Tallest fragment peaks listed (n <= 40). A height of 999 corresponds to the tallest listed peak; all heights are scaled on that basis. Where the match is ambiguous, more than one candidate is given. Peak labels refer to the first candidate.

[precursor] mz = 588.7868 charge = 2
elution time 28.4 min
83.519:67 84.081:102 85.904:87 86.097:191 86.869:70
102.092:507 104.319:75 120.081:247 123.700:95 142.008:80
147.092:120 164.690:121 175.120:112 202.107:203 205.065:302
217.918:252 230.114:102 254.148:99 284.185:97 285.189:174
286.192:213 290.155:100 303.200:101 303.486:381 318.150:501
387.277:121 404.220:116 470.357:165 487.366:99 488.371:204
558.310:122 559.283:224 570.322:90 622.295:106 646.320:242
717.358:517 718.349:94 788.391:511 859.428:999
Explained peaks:
  175.120 y1
  559.283 y5
  646.320 y6
  717.358 y7
  788.391 y8
  859.428 y9
  205.065 b2
  318.150 b3
  290.155 a3
  230.114 int(AAS)
  86.097 Imm-L/I
Putative IDs: {"M(ox)GLAAASPSAER": 0.99}
Modifications: oxidation on M1; Error: -1.2 ppm; Matched intensity: 47%; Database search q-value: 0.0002; From protein: HECT and RLD domain containing E3 ubiquitin ligase 4, isoform C (Herc4, E8NHA2); Position in protein: 589-600; Precursor neutral mass: 1175.559 Da

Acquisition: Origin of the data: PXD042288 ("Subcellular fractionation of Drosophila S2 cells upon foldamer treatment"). In terms of species, the sample is from Drosophila melanogaster. Sample conditions: material: cultured cells; medium: Schneider's Drosophila medium; time: 48 h. The digestion used trypsin. Instrument used: Q Exactive HF. Fragmentation used: HCD.